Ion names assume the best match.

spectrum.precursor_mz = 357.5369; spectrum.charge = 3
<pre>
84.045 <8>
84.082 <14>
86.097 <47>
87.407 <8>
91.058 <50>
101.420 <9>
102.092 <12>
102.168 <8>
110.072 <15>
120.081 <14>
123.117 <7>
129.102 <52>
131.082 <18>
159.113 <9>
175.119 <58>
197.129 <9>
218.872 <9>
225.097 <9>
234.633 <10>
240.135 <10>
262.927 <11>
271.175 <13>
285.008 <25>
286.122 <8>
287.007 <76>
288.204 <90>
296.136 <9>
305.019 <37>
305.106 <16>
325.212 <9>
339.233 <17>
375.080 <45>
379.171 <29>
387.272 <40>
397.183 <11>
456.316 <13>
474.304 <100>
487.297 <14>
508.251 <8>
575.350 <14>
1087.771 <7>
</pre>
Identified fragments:
mz,ion
175.119,y1 +R
288.204,y2 +I
387.272,y3 +V
474.304,y4 +S
575.350,y5 +T
296.136,b3 +ASH
397.183,b4 +T
271.175,y2-17
379.171,b4-18
131.082,a2
225.097,internal-SH
86.097,imm(L/I)
110.072,imm(H)
Leading candidate: ASHTVTSVIR - high
Chemical formula: C45H79N15O15
Error: +0.8 ppm
Bonds covered: 7 of 9
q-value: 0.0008
Measured neutral mass: 1069.589 Da
Order taken from the database: A1-H3

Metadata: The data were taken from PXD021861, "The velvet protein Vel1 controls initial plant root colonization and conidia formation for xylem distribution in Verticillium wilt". Sample: Verticillium dahliae JR2. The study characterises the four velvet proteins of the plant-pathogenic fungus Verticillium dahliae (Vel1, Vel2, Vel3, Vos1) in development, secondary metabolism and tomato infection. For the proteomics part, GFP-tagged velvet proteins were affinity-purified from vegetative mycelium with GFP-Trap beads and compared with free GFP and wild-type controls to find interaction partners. Sample conditions: strain: JR2; material: mycelium; medium: potato dextrose medium; time: 72 h growth; extract: GFP-Trap affinity pull-down. Proteins were cut into peptides with trypsin. Instrument used: Q Exactive HF. Where isotope peaks gave a fragment's charge, it was converted to its singly charged m/z.